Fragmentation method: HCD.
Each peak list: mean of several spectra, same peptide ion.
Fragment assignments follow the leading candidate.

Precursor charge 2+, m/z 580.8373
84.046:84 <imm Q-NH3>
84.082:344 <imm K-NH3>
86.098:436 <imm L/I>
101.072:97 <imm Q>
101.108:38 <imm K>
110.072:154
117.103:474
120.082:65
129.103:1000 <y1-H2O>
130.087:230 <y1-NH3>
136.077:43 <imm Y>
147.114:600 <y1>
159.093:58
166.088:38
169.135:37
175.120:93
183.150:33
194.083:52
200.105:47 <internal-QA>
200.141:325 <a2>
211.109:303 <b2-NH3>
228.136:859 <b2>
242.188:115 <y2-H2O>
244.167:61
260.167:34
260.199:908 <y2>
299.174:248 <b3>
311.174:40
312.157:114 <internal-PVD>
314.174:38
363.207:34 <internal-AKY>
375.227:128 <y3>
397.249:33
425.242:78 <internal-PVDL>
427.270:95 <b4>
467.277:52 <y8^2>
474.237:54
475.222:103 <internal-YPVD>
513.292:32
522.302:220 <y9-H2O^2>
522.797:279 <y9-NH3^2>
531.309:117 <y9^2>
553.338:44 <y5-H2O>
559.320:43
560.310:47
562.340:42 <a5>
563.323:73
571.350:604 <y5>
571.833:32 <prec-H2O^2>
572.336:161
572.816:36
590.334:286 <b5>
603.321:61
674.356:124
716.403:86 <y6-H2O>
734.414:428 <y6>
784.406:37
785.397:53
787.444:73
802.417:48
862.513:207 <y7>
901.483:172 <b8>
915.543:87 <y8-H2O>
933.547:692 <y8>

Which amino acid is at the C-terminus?
Lysine (K)

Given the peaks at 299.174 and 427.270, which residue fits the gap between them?
Taking the difference yields 128.096, in agreement with lysine (K), residue mass 128.095.

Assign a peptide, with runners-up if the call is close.
VQAKYPVDLK
Posterior probability: 0.99

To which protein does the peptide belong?
Ribose import binding protein RbsB (rbsB, P02925), residues 282 to 291.

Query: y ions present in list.
y1, y2, y3, y5, y6, y7, y8 and y9.

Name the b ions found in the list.
b2, b3, b4, b5 and b8.

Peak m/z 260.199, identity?
mz=260.199; ion=y2; description=the last 2 residues (LK), charge 1+